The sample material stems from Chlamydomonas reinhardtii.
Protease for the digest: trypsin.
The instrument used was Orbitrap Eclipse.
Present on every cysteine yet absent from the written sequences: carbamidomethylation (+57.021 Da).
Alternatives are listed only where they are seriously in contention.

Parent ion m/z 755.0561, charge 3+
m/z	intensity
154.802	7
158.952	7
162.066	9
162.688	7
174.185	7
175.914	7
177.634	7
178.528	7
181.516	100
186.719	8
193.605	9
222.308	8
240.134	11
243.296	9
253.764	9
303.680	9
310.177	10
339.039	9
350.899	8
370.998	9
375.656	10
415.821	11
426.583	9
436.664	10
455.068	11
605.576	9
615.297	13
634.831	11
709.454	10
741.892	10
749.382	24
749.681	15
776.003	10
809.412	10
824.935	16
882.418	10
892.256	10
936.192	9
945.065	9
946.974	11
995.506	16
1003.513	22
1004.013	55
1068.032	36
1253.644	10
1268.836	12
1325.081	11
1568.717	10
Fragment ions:
* 310.177 = y2
* 882.418 = y7
* 995.506 = y8
* 824.935 = y13^2+
* 946.974 = y15^2+
* 1003.513 = y16^2+
* 1068.032 = y17^2+
* 615.297 = b5
* 634.831 = b10^2+
* 240.134 = b2-18
* 749.382 = prec-17^3+
Top candidate: KELEDQRQQLLEEVQSYK
Confidence: 0.90
Competing matches: none found
Modifications: none
Molecular formula: C97H159N27O35
Precursor error: -1.2 ppm
Intensity explained: 27%
Bonds covered: 7 of 17
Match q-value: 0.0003
Stretches of unproven order: E4-D5, Q6-L10, E12-S16, Y17-K18